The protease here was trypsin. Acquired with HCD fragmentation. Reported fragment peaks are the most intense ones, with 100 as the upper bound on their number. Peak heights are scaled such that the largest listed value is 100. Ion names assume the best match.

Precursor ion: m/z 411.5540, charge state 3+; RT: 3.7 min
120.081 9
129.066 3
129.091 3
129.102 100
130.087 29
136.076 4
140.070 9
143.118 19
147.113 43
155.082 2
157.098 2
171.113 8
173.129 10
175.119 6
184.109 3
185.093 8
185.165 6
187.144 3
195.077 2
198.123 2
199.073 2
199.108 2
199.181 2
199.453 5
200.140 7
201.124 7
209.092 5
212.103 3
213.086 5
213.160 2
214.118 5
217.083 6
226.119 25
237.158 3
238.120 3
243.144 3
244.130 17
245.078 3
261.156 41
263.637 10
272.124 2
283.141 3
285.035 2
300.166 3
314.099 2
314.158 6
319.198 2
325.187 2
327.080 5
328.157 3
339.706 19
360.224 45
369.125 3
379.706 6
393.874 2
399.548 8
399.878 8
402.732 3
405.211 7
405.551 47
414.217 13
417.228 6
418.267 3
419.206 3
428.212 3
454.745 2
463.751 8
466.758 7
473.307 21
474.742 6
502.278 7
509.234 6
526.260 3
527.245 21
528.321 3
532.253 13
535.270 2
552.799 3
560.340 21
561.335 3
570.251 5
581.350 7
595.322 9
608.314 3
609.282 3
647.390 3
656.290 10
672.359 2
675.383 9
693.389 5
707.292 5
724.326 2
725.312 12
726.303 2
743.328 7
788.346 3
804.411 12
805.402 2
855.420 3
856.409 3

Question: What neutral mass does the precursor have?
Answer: Using (m/z − 1.00728) × 3, the mass is 1231.640 Da.

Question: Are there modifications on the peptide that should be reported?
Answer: Negative.

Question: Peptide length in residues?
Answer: The peptide is 11 residues long.

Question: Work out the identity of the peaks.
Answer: y1-H2O at 129.102, y1-NH3 at 130.087, y1 at 147.113, internal SL-CO at 173.129, internal LV-CO at 185.165, internal ES-H2O at 199.073, internal AK at 200.140, internal SL at 201.124, b2-H2O at 212.103, b2-NH3 at 213.086, internal LV at 213.160, internal VN at 214.118, internal ES at 217.083, y4 2+ at 237.158, y2-H2O at 243.144, y2-NH3 at 244.130, internal DE at 245.078, y2 at 261.156, b5-H2O 2+ at 263.637, b3-H2O at 283.141, b6-H2O 2+ at 328.157, y3 at 360.224, prec-H2O 3+ at 405.551, b8-H2O 2+ at 428.212, y8 2+ at 466.758, y4 at 473.307, y9 2+ at 502.278, b5-H2O at 526.260, b5-NH3 at 527.245, y10 2+ at 552.799, y5 at 560.340, b6-NH3 at 656.290, y6-NH3 at 672.359, b7-NH3 at 743.328, y7 at 804.411, b8-H2O at 855.420, b8-NH3 at 856.409

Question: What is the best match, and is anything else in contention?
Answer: QTAKDESLVNK
Confidence: 0.99

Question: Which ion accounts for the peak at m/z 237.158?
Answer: The peak at m/z 237.158 comes from y4 2+, that is, the last 4 residues (LVNK), charge 2+.

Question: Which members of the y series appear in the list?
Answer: y1, y2, y3, y4, y5, y7, y8, y9 and y10.

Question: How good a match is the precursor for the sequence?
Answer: Computed m/z 411.5542, giving -0.5 ppm error.